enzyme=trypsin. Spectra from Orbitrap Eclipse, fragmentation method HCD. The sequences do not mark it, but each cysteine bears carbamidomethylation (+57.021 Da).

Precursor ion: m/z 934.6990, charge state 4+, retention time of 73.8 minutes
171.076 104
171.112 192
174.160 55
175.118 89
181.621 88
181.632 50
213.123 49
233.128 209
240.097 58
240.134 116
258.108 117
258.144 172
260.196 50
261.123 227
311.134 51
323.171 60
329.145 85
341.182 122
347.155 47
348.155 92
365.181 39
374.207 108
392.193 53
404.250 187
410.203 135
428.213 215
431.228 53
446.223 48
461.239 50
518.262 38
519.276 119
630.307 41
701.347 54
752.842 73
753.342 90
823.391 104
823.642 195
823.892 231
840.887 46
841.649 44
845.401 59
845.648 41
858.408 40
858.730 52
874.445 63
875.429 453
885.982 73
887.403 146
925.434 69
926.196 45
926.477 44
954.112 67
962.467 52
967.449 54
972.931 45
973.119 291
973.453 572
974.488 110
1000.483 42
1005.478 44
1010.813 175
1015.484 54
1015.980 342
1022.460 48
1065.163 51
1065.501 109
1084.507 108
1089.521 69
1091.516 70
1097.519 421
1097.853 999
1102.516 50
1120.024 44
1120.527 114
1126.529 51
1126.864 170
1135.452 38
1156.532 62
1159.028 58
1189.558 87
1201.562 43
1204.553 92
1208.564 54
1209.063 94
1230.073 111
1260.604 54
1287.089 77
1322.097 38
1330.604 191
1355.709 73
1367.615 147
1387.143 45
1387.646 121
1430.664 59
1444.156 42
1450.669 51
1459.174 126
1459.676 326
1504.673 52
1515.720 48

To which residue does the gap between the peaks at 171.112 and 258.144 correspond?
Observed 87.032, residue mass 87.032, matched to serine (S).

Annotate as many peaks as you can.
m/z 260.20: y2
m/z 404.25: y4
m/z 519.28: y5
m/z 875.43: y8
m/z 974.49: y9
m/z 1089.52: y10
m/z 1204.55: y11
m/z 1367.62: y12
m/z 1504.67: y13
m/z 752.84: y13^2
m/z 967.45: y18^2
m/z 1015.98: y19^2
m/z 1084.51: y20^2
m/z 1120.02: y21^2
m/z 1201.56: y22^2
m/z 1230.07: y23^2
m/z 1287.09: y24^2
m/z 1330.60: y25^2
m/z 887.40: y25^3
m/z 1387.14: y26^2
m/z 1430.66: y27^2
m/z 954.11: y27^3
m/z 1459.17: y28^2
m/z 973.12: y28^3
m/z 1515.72: y29^2
m/z 1010.81: y29^3
m/z 1065.16: y30^3
m/z 1097.52: y31^3
m/z 1126.53: y32^3
m/z 171.11: b2
m/z 258.14: b3
m/z 446.22: b5
m/z 1322.10: y25-17^2
m/z 1450.67: y28-17^2
m/z 240.13: b3-18
m/z 341.18: b4-18
m/z 428.21: b5-18
m/z 1260.60: b13-17
m/z 1015.48: b21-18^2
m/z 233.13: PY-28 internal
m/z 261.12: PY internal
m/z 348.16: SPY internal
m/z 374.21: PYL internal
m/z 431.23: PYLG internal
m/z 461.24: SPYL internal
m/z 518.26: PYLGS internal
m/z 753.34: y13^2 13C
m/z 973.45: y28^3 13C
m/z 1065.50: y30^3 13C
m/z 1097.85: y31^3 13C
m/z 1120.53: y21^2 13C
m/z 1126.86: y32^3 13C
m/z 1387.65: y26^2 13C
m/z 1459.68: y28^2 13C

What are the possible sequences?
AVSTSPYLGSISNGYAHPSGTALHYDDVPCVN[+0.9840]GSLK
Probability: 0.99
Alternative assignments: n/a

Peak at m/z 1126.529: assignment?
At m/z 1126.529 the ion is y32^3, which denotes the last 32 residues (SPYLGSISNGYAHPSGTALHYDDVPCVNGSLK), charge 3+.